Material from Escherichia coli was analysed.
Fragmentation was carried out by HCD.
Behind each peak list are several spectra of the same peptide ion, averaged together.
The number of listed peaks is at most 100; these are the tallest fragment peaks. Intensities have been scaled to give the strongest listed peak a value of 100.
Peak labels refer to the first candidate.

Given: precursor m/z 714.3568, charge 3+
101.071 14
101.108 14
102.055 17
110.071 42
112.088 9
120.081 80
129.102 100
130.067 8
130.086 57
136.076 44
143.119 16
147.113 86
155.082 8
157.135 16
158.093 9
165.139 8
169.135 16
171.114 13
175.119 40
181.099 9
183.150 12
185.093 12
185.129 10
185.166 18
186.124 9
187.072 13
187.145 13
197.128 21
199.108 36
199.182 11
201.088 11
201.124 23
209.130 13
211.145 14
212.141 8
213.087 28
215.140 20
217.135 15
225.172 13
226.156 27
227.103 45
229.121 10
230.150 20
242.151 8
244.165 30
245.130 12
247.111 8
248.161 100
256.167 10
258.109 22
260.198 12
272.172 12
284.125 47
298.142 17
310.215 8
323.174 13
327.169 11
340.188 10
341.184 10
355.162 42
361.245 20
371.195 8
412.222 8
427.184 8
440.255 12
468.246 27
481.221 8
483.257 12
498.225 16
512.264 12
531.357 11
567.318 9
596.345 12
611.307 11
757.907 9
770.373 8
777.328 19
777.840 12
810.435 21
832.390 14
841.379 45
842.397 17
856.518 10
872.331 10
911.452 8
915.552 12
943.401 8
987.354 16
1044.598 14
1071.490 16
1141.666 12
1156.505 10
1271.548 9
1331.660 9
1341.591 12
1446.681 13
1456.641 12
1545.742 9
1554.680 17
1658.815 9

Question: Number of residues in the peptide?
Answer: Residues: 19.

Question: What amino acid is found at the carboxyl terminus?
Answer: Lysine, i.e. K.

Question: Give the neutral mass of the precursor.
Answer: Taking the proton mass 1.00728 off the m/z and then multiplying by 3 gives 2140.049 Da.

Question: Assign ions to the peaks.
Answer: {"y1-H2O": 129.102, "y2": 248.161, "y1": 147.113, "imm. F": 120.081, "y1-NH3": 130.086, "int. PDA": 284.125, "b15^2": 841.379, "int. PDAA": 355.162, "int. PDAAL": 468.246, "b2": 226.156, "int. DAA": 258.109, "b8": 810.435, "y3": 361.245, "y2-H2O": 230.150, "imm. E": 102.055, "y9": 1071.490, "b15-H2O^2": 832.390, "a1": 101.108, "y12": 1446.681, "b2-NH3": 209.130, "b3-H2O": 323.174, "b6": 596.345, "b5": 483.257, "int. AAL": 256.167, "b3": 341.184, "y11": 1331.660, "y14": 1658.815, "int. PDAALV": 567.318, "y13": 1545.742, "b4": 412.222, "y8": 911.452, "int. DAAL": 371.195}

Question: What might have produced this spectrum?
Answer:
- KPDAALVDFLC[Carbamidomethyl]ENADVITK + a sodium ion in place of a proton (+21.982 Da) (site open) - fairly confident